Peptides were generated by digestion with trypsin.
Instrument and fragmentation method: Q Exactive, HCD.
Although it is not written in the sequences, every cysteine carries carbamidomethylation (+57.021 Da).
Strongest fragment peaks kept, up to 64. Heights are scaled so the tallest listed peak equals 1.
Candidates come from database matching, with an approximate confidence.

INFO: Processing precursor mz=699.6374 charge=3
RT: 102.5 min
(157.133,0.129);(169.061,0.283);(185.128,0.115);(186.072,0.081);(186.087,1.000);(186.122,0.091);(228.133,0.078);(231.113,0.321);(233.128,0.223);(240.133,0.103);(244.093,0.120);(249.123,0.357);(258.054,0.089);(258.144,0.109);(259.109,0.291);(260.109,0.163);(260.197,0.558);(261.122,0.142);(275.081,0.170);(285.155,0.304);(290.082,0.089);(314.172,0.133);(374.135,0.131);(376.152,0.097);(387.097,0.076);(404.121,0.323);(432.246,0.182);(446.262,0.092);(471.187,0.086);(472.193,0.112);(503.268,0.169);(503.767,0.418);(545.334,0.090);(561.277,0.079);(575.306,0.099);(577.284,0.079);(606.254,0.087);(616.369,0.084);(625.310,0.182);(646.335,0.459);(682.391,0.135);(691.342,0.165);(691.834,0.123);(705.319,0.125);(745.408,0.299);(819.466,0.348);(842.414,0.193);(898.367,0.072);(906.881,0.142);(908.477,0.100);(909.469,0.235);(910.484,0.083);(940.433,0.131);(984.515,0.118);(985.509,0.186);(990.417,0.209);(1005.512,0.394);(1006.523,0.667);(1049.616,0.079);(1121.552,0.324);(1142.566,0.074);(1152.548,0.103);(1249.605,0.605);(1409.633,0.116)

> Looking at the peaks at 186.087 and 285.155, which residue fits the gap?
Peak-to-peak difference 99.068; matches valine (V), residue mass 99.068.

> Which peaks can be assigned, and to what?
y2 +IK = 260.197; y4 +GD = 432.246; y5 +I = 545.334; y6 +H = 682.391; y7 +C = 842.414; y9 +FY = 1152.548; y10 +P = 1249.605; y10^2+ = 625.310; y11 +C = 1409.633; y11^2+ = 705.319; y14^2+ +CNE = 906.881; b2 +AN = 186.087; b3 +V = 285.155; y14-17^2+ = 898.367; b2-17 = 169.061; int CNE = 404.121

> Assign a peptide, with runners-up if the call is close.
ANVCNECPFYCHIGDIK
Estimated confidence: confident
Apparently also in the isolation window: EFDPYVAEAVEK, 2+, precursor 698.83. Ions: y4 = 446.262; y5 = 575.306; y7 = 745.408; y8 = 908.477